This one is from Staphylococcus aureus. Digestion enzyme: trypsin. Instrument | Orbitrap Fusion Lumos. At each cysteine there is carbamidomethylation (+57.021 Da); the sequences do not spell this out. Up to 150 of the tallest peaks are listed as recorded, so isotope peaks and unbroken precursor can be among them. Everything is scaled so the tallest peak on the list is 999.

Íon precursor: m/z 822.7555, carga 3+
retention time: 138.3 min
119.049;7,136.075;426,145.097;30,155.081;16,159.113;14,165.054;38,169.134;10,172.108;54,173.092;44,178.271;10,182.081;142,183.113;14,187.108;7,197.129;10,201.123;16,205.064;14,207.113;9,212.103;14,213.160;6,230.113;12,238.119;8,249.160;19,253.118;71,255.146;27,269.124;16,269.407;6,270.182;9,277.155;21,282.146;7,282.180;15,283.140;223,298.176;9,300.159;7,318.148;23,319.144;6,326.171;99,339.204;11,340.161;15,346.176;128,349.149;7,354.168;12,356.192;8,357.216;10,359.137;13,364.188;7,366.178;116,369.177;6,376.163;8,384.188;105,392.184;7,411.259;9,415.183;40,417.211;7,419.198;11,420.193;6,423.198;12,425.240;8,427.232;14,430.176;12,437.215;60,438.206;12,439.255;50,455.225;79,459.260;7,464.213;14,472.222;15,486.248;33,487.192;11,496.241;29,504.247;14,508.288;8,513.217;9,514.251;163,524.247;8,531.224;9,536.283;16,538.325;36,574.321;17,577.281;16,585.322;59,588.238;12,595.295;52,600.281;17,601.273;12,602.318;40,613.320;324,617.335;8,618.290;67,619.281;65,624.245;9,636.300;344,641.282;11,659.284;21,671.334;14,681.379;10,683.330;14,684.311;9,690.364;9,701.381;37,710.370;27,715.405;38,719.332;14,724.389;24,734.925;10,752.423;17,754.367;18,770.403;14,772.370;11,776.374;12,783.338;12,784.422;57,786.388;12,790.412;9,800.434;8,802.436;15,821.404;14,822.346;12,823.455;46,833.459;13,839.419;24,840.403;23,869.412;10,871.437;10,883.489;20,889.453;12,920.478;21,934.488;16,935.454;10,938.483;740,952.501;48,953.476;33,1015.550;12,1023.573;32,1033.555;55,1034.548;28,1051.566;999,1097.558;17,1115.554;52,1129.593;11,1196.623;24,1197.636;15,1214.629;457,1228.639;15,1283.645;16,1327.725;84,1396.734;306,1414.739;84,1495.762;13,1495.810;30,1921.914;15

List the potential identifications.
VPTTDVPLDLYLSVLGM[+15.9949]PGQTAY
Confidence in the match: firm, 98%

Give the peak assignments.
{"136.075": "Imm-Y", "145.097": "int(TA-CO)", "155.081": "int(PG)", "159.113": "int(SV-CO)", "169.134": "a2", "173.092": "int(TA)", "182.081": "y1", "183.113": "int(LS-H2O)", "187.108": "int(SV)", "197.129": "b2", "201.123": "int(LS)", "205.064": "int(GM[+15.9949])", "212.103": "int(QT-H2O)", "213.160": "int(VL)", "230.113": "int(QT)", "249.160": "int(LY-CO)", "253.118": "y2", "270.182": "a3", "277.155": "int(LY)", "283.140": "int(PGQ)", "298.176": "b3", "318.148": "int(LGM[+15.9949])", "326.171": "int(PLD)", "346.176": "int(YLS-H2O)", "354.168": "y3", "357.216": "int(SVLG)", "359.137": "int(GM[+15.9949]PG)", "364.188": "int(YLS)", "384.188": "int(PGQT)", "392.184": "int(DLY)", "415.183": "int(PTTD)", "425.240": "int(DVPL)", "430.176": "int(M[+15.9949]PGQ)", "439.255": "int(PLDL)", "455.225": "int(PGQTA)", "464.213": "y4-H2O", "496.241": "b5-H2O", "514.251": "b5", "585.322": "a6", "602.318": "int(PLDLY)", "613.320": "b6", "618.290": "y6-H2O", "636.300": "y6", "710.370": "b7", "715.405": "int(PLDLYL)", "719.332": "y7-CH4SO", "783.338": "y7", "920.478": "b9-H2O", "938.483": "b9", "1023.573": "a10", "1033.555": "b10-H2O", "1051.566": "b10", "1196.623": "b11-H2O", "1197.636": "b11-H2O M+1", "1214.629": "b11", "1327.725": "b12", "1396.734": "b13-H2O", "1414.739": "b13", "1495.810": "b14-H2O"}

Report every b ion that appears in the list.
b2, b3, b5, b6, b7, b9, b10, b11, b12 and b13.

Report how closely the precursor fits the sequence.
The calculated m/z is 822.7539, so the error is +1.9 ppm.

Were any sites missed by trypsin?
No.

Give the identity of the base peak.
At m/z 1051.566 the ion is b10, which denotes the first 10 residues (VPTTDVPLDL), charge 1+.